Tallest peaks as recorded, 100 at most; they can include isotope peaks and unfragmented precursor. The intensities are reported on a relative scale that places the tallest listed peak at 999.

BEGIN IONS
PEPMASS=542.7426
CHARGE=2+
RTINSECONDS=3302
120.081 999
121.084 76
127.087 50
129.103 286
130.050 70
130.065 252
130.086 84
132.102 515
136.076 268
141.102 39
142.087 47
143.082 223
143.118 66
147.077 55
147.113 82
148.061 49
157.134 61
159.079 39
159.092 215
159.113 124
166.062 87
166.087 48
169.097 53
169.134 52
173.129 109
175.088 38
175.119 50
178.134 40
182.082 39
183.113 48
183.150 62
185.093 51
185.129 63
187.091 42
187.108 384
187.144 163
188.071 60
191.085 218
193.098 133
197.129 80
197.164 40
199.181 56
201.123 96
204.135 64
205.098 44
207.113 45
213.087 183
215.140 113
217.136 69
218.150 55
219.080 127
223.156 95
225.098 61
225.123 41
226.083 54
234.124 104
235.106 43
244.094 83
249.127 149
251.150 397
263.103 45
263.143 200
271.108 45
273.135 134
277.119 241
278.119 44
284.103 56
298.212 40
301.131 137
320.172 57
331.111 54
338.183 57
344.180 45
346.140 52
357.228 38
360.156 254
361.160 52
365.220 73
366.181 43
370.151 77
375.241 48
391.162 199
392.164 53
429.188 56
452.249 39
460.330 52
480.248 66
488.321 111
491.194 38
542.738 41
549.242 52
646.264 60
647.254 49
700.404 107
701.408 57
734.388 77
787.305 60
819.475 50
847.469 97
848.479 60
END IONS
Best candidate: FENWSASMI - high, 95%
Elemental formula: C49H69N11O15S
Error: +1.0 ppm
Bond coverage: 4 of 8
Precursor neutral mass: 1083.471 Da
Specificity: one end was not made by the enzyme
Ions assigned: Imm-F 120.081, Imm-F 13C 121.084, y1 132.102, Imm-W 159.092, a2 249.127, y2 263.143, b2 277.119, b2 13C 278.119, b3 391.162, b3 13C 392.164, p(2+) 542.738, b5-H2O 646.264, b5-NH3 647.254

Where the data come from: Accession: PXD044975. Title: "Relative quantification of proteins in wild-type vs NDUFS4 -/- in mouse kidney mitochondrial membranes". The analysed material came from Mus musculus. Conditions of this sample: material: kidney mitochondrial membranes; genotype: Ndufs4 knockout (-/-); health: Leigh syndrome model; time: age 4-5 weeks. Enzyme: trypsin. Data were collected with HCD fragmentation on Q Exactive HF.